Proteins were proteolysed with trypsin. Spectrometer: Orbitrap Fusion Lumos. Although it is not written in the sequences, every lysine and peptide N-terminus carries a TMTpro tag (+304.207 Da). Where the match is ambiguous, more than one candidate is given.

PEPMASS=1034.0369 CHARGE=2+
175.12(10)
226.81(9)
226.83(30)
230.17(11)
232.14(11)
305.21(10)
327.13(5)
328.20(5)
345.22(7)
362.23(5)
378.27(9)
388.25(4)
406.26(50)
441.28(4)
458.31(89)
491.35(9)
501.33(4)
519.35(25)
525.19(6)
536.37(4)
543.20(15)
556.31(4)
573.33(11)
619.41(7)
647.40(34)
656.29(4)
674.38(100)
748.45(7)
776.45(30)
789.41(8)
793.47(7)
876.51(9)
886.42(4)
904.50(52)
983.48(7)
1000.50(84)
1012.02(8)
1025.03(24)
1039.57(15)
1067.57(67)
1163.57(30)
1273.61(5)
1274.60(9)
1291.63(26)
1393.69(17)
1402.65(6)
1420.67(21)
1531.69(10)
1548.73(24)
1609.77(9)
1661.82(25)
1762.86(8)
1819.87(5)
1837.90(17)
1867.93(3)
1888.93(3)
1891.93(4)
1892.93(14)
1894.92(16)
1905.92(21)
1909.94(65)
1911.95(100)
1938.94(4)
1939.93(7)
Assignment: TLQEQYPNDTDLLGR
Est. probability: 99%
Mods: only the fixed ones | Theoretical neutral mass: 2066.0605 Da | Precursor error: -0.6 ppm | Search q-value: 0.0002 | Precursor neutral mass: 2066.059 Da | Order taken from the database: P7-N8
Interpreted peaks: {"175.12": "y_1", "232.14": "y_2", "305.21": "intact tag", "327.13": "int. PND", "328.20": "y_3-NH3", "345.22": "y_3", "378.27": "a_1", "406.26": "b_1", "441.28": "y_4-NH3", "458.31": "y_4", "491.35": "a_2", "501.33": "b_2-H2O", "519.35": "b_2", "543.20": "int. PNDTD", "556.31": "y_5-NH3", "573.33": "y_5", "619.41": "a_3", "647.40": "b_3", "656.29": "int. PNDTDL", "674.38": "y_6", "748.45": "a_4", "776.45": "b_4", "789.41": "y_7", "876.51": "a_5", "886.42": "y_8-NH3", "904.50": "b_5", "983.48": "y_9-NH3", "1000.50": "y_9", "1025.03": "prec-H2O^2", "1039.57": "a_6", "1067.57": "b_6", "1163.57": "y_10", "1273.61": "y_11-H2O", "1274.60": "y_11-NH3", "1291.63": "y_11", "1393.69": "b_9", "1402.65": "y_12-H2O", "1420.67": "y_12", "1531.69": "y_13-NH3", "1548.73": "y_13", "1609.77": "b_11", "1661.82": "y_14"}